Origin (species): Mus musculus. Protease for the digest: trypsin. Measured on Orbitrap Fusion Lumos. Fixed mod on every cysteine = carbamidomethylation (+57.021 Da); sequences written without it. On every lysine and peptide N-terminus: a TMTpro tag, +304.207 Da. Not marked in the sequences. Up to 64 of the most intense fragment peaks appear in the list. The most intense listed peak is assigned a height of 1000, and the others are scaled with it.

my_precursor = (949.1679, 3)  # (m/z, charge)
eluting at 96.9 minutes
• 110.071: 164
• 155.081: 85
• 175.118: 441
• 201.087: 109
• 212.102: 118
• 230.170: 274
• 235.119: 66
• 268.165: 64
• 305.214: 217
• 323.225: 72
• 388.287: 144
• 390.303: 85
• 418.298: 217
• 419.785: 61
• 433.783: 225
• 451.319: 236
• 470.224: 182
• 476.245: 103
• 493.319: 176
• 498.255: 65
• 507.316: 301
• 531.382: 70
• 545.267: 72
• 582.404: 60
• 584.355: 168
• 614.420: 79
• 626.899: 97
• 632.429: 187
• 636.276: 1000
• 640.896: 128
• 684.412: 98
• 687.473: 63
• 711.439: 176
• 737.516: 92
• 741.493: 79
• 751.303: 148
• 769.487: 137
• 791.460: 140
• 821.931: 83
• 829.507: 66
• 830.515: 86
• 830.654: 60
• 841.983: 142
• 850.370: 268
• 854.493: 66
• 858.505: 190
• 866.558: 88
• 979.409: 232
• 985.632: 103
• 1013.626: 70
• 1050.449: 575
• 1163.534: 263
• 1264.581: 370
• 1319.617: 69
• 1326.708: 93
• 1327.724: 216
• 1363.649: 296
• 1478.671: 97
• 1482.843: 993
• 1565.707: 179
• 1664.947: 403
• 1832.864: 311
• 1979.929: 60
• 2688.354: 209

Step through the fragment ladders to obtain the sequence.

Since the precursor at m/z 949.1679 has charge 3+, its neutral mass is 2844.482 Da.

y series, C-terminal residue first, counted from water plus a proton (19.018):
y1 175.118: +156.100 = R
y ion 476.245: +301.127 = residues not identified by this step
y ion 636.276: +160.031 = C(+57.02)
y ion 751.303: +115.027 = D
y ion 850.370: +99.067 = V
y ion 979.409: +129.039 = E
y ion 1050.449: +71.040 = A
y ion 1163.534: +113.085 = L/I
y ion 1264.581: +101.047 = T
y ion 1363.649: +99.068 = V
y ion 1478.671: +115.022 = D
y ion 1565.707: +87.036 = S
y ion 1832.864: +267.157 = residues not identified by this step
y ion 1979.929: +147.065 = F
The gap from the last y ion to the whole peptide (MH+) is 865.56, which corresponds to a gap, perhaps E + K(+304.21), after taking off the terminal +304.21

The b ions, taken from the N-terminus, build up from a proton (1.007):
b1 737.516: +736.509 = K(+304.21) with the terminal +304.21
b2 866.558: +129.042 = E
b3 1013.626: +147.068 = F
b ion 1482.843: +469.217 = residues not identified by this step

What the steps support is KEF(267.157 Da)SDVTLAEVDC(301.127 Da)R; they leave the rest open. Leu and Ile weigh the same, so both are written L.

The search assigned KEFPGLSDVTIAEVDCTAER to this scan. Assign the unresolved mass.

267.157: PGL, 267.158 by calculation
301.127: TAE, 301.127 by calculation
Total: 2844.482 Da calculated, 2844.482 Da from the precursor.

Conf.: 99%
Labelled peaks: y5+ 636.276 | b8+ 1482.843 | y9+ 1050.449 | y1+ 175.118 | b10-H2O+ 1664.947 | y11+ 1264.581 | y17+ 1832.864 | b3++ 507.316 | y12+ 1363.649 | y7+ 850.370 | y10+ 1163.534 | y8+ 979.409 | b2++ 433.783 | tag ion 305.214 | PGLSD internal 470.224 | y14+ 1565.707 | b5++ 584.355 | y6+ 751.303 | b10++ 841.983 | b9++ 791.460 | b6++ 640.896 | AE internal 201.087 | y4+ 476.245 | a3+ 985.632 | b7++ 684.412 | y13+ 1478.671 | b1+ 737.516 | b2+ 866.558 | PG internal 155.081 | b3+ 1013.626 | PGL internal 268.165 | y18+ 1979.929